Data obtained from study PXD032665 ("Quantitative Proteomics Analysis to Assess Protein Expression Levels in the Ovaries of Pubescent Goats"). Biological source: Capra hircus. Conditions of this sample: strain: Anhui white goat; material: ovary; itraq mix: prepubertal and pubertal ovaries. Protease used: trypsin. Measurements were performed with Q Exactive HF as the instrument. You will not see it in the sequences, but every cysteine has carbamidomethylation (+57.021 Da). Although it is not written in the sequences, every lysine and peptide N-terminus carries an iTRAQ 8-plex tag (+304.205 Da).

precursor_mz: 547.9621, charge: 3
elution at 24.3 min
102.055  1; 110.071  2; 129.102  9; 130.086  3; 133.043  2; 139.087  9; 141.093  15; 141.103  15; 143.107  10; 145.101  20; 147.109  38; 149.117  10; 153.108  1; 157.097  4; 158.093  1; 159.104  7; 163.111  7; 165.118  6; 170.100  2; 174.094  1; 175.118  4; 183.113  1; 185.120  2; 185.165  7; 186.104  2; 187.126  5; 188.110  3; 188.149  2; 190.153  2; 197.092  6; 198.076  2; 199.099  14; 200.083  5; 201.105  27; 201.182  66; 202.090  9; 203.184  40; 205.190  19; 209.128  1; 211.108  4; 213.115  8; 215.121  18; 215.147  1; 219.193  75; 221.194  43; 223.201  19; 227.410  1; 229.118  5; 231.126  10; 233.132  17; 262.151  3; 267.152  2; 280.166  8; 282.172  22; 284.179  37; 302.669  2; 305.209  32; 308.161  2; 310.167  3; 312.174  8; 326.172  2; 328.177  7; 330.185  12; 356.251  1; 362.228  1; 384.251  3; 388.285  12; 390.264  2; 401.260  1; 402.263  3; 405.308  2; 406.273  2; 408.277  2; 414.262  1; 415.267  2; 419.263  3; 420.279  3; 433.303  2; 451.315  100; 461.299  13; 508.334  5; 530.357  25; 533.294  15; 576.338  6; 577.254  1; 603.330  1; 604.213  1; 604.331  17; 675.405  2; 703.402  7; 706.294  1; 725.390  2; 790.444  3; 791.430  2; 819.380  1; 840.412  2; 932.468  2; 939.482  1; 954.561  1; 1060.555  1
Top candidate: GGNAVVDGCGK - 0.99
Modified residues: only the fixed ones; Precursor mass error: -7.4 ppm; Matched intensity: 20%; Bonds covered: 8 of 10; Order taken from the database: G2-N3, G8-C9
Annotated peaks: 133.043 is C(cam) immonium, 305.209 is cleaved tag, 326.172 is y3-NH3^2+, 362.228 is b1, 433.303 is y1-H2O, 451.315 is y1, 508.334 is y2, 533.294 is b3, 576.338 is a4, 604.331 is b4, 675.405 is a5, 703.402 is b5, 725.390 is y4, 840.412 is y5, 939.482 is y6